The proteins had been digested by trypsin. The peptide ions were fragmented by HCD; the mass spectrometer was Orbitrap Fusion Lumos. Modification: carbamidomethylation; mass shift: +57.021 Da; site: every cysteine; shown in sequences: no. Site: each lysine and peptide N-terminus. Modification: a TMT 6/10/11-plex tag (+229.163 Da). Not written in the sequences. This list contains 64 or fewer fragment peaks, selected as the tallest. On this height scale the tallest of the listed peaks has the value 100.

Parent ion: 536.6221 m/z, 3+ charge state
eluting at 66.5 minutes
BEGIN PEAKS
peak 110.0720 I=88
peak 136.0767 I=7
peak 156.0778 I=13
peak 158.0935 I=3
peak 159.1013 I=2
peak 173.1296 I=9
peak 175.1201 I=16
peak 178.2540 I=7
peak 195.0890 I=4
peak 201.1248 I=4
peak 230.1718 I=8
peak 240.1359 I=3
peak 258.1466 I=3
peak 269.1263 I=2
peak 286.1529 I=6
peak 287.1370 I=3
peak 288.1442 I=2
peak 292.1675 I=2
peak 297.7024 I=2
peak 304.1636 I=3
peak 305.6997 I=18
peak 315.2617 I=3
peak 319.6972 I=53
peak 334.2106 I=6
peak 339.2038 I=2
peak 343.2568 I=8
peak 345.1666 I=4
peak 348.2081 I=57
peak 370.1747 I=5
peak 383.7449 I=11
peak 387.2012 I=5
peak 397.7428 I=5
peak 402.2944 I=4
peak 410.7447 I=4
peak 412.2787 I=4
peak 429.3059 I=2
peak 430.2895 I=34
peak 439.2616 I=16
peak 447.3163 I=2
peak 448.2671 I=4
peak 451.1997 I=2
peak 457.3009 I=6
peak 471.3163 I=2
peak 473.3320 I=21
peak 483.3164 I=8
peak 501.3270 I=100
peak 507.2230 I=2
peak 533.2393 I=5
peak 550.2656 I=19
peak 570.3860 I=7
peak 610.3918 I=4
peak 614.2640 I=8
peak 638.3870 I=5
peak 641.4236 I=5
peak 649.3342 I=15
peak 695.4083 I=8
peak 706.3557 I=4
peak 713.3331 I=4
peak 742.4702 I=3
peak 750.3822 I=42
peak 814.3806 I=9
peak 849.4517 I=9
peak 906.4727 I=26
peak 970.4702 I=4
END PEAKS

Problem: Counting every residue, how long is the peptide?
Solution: The peptide has 12 residues.

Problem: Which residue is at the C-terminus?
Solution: The residue is arginine (R).

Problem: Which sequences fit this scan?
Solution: LSAHGVTVYM[Oxidation]ER, 99%

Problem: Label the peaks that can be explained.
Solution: 175.1201: y1+, 304.1636: y2+, 451.1997: y3+, 614.2640: y4+, 713.3331: y5+, 814.3806: y6+, 970.4702: y8+, 343.2568: b1+, 430.2895: b2+, 501.3270: b3+, 638.3870: b4+, 319.6972: b4++, 695.4083: b5+, 348.2081: b5++, 397.7428: b6++, 448.2671: b7++, 158.0935: y1-NH3+, 286.1529: y2-H2O+, 287.1370: y2-NH3+, 387.2012: y3-CH4SO+, 550.2656: y4-CH4SO+, 649.3342: y5-CH4SO+, 750.3822: y6-CH4SO+, 849.4517: y7-CH4SO+, 906.4727: y8-CH4SO+, 412.2787: b2-H2O+, 483.3164: b3-H2O+, 339.2038: b5-H2O++, 439.2616: b7-H2O++, 315.2617: a1+, 402.2944: a2+, 473.3320: a3+, 610.3918: a4+, 173.1296: int(VT-CO), 195.0890: int(HG), 201.1248: int(VT), 240.1359: int(GVT-H2O), 258.1466: int(GVT), 110.0720: Imm-H, 136.0767: Imm-Y, 230.1718: cleaved tag

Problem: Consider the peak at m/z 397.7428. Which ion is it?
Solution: m/z 397.7428, ion b6++, the first 6 residues (LSAHGV), charge 2+.

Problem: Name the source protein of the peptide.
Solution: LUD domain-containing protein (Dhaf_3084, B8G046), residues 64 to 75.